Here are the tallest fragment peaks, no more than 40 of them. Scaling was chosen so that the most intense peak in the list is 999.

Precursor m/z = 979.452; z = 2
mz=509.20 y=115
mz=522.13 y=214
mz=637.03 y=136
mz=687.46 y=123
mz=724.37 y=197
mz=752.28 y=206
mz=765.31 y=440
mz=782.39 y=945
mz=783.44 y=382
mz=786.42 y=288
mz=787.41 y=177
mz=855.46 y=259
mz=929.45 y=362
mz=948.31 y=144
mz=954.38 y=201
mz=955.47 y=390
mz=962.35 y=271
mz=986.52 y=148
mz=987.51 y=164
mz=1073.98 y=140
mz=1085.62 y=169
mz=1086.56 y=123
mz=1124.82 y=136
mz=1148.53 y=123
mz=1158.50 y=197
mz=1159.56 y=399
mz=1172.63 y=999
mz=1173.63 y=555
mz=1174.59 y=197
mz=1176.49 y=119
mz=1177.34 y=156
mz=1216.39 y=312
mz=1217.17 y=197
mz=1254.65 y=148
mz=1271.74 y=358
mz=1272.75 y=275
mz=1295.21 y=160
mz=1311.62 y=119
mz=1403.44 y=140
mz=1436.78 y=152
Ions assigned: y(10) 1172.63, y(6) 782.39, y(10)+i 1173.63, b(11)-NH3 1159.56, b(9)-NH3 955.47, y(6)+i 783.44, y(7) 929.45, y(11) 1271.74, b(7) 786.42, y(11)+i 1272.75, b(8)-H2O 855.46, b(9)-H2O 954.38, b(11)-H2O 1158.50, b(7)+i 787.41, y(9) 1085.62, b(13) 1436.78, y(8) 986.52, y(11)-NH3 1254.65, b(6) 687.46, y(9)+i 1086.56, a(11) 1148.53, b(11) 1176.49
Rank 1: NDNDDIVSVGFPYFNNK - 90%
PTMs: none
Calculated mass: 1956.8854 Da
Matched intensity: 67%
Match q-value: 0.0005
Precursor neutral mass: 1956.889 Da

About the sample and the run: Species listed for the study: Bathymodiolus thermophilus and Bathymodiolus azoricus. Experimental condition: material: gill tissue. Digest: trypsin. Fragment m/z values are accurate only to about 0.5.